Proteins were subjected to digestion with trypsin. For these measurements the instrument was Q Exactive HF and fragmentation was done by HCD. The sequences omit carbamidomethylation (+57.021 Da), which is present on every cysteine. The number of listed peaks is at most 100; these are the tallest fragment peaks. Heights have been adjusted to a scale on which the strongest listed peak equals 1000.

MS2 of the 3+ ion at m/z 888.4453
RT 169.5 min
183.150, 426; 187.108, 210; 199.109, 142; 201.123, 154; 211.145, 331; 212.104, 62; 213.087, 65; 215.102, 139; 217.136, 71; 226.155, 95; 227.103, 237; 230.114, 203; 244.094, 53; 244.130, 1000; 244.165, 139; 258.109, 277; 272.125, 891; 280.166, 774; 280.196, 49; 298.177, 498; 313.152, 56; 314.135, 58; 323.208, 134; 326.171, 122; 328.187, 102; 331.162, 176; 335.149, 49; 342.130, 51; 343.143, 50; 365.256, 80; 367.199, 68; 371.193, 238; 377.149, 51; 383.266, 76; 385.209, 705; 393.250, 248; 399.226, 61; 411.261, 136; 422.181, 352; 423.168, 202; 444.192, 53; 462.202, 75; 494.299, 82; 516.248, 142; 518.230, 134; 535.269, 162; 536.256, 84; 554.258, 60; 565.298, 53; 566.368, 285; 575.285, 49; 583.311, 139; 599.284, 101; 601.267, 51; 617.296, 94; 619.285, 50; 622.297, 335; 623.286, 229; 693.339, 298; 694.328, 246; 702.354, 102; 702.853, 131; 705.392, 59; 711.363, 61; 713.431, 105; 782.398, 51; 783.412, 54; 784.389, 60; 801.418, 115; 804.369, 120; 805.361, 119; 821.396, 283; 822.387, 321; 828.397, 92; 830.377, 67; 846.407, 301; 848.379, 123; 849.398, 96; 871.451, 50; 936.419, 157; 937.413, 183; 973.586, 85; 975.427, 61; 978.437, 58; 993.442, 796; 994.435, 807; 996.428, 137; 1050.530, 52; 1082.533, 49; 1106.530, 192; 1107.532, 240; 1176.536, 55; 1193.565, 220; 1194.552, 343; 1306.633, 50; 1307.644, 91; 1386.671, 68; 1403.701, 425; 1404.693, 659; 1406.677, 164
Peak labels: 244.130 [a2]; 272.125 [b2]; 313.152 [int. QSP]; 335.149 [y2]; 367.199 [b3-H2O]; 371.193 [int. VTP[Oxidation]G]; 385.209 [b3]; 422.181 [y3]; 516.248 [b4]; 535.269 [y4]; 599.284 [b5-H2O]; 617.296 [b5]; 622.297 [y5]
Possible sequences: {"[Carbamyl]-DIIMTQSPATLSVTP[Oxidation]GDRVSLSCR": "35%", "none of these": "65%"}